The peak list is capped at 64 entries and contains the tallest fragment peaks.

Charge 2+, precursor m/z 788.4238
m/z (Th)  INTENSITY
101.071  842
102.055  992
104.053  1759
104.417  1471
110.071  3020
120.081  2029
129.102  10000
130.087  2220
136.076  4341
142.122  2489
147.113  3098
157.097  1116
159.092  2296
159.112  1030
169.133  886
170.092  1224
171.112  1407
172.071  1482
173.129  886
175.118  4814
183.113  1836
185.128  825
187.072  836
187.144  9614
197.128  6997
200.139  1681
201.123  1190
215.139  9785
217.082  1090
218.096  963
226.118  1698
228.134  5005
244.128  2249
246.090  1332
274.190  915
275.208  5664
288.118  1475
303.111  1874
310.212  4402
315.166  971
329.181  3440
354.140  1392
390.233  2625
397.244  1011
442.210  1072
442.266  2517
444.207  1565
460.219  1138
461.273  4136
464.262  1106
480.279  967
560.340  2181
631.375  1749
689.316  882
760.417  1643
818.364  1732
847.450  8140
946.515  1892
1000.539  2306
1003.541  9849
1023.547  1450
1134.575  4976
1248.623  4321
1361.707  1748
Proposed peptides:
* ITLNMGVSEAVADKK	0.99
Modifications: none | Intensity explained: 73% | From protein: Large ribosomal subunit protein uL5 (rplE, Q7WRB1) | Residues: 34-48 | Organism: Bordetella bronchiseptica
Annotated peaks:
  147.113 y1 +K
  275.208 y2 +K
  390.233 y3 +D
  461.273 y4 +A
  560.340 y5 +V
  631.375 y6 +A
  760.417 y7 +E
  847.450 y8 +S
  946.515 y9 +V
  1003.541 y10 +G
  1134.575 y11 +M
  1248.623 y12 +N
  1361.707 y13 +L
  215.139 b2 +IT
  442.266 b4 +LN
  129.102 y1-H2O
  130.087 y1-NH3
  197.128 b2-H2O
  310.212 b3-H2O
  187.144 a2
  157.097 int. GV
  171.112 int. AV
  187.072 int. AD
  200.139 int. LN-CO
  217.082 int. SE
  218.096 int. NM-CO
  228.134 int. LN
  244.128 int. DK
  246.090 int. NM
  288.118 int. SEA
  303.111 int. NMG
  315.166 int. ADK
  329.181 int. TLN
  460.219 int. TLNM
  102.055 E immonium
  104.053 M immonium

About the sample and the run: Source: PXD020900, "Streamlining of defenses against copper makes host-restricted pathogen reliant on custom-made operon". The material is from Bordetella bronchiseptica. Recorded for this sample: material: cells; medium: Stainer-Scholte medium. Cleavage enzyme: trypsin. Spectra from Q Exactive.